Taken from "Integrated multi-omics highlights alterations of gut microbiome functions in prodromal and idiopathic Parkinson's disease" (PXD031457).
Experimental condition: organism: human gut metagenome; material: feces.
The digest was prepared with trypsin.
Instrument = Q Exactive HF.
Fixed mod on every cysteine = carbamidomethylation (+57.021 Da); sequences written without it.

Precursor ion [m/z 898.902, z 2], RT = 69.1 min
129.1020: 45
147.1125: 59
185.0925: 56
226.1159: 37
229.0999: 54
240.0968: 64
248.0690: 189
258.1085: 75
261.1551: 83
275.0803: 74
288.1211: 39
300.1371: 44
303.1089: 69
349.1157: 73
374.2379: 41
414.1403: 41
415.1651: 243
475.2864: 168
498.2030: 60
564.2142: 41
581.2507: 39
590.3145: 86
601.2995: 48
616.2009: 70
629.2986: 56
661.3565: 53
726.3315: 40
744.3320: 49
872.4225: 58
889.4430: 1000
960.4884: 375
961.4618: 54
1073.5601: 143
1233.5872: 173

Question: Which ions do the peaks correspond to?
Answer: 147.1125: y1, 261.1551: y2, 374.2379: y3, 475.2864: y4, 590.3145: y5, 661.3565: y6, 889.4430: y8, 960.4884: y9, 1073.5601: y10, 1233.5872: y11, 248.0690: b2, 349.1157: b3, 564.2142: b5, 129.1020: y1-H2O, 872.4225: y8-NH3, 229.0999: int. PM, 275.0803: int. NC, 300.1371: int. APM, 415.1651: int. PMAD, 629.2986: int. PMADTL

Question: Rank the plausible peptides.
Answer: SCTTNCLAPMADTLNK
Probability: 99%
Other possibilities: -